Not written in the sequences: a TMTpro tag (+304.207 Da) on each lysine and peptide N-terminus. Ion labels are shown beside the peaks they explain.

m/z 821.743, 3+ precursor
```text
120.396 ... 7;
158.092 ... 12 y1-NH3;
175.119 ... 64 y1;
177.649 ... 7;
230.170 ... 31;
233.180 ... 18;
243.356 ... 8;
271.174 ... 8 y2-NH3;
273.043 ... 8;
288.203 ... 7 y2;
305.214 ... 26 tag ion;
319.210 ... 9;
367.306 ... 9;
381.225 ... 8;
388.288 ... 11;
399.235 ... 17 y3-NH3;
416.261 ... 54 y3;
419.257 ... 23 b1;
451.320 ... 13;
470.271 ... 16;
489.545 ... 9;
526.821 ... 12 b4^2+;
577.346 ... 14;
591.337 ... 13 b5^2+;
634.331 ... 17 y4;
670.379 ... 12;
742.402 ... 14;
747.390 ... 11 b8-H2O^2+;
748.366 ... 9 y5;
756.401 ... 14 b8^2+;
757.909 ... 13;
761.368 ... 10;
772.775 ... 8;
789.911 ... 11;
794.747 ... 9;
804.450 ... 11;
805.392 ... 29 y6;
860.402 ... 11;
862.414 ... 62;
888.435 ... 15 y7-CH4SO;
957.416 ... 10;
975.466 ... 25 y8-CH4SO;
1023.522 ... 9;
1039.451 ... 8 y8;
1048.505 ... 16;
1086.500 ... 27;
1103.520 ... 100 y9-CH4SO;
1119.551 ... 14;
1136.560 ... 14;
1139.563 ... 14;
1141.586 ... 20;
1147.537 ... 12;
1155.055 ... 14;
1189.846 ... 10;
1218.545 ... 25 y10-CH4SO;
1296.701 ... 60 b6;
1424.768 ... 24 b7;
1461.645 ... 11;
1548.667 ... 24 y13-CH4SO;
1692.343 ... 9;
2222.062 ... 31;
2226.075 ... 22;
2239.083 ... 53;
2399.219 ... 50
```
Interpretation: NKSNEDQSM(+15.99)GNW(+31.99)QIR (prob. 90%)
Modified residues: oxidation on M9 and dioxidation on W12
Backbone bonds with an ion: 12 of 14
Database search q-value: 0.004
From protein: Prelamin-A/C (Lmna, P48678)
Position in protein: 456-470

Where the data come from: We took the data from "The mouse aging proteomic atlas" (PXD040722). The material is from Mus musculus. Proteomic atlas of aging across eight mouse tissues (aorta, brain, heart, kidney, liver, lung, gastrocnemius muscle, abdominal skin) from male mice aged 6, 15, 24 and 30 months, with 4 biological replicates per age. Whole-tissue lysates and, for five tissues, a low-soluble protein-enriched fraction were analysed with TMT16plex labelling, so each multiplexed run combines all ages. Conditions of this sample: strain: C57BL/6J; genotype: wild type; mixed in run: ages 6, 15, 24 and 30 months. Proteolysis: trypsin. The instrument was Orbitrap Fusion Lumos.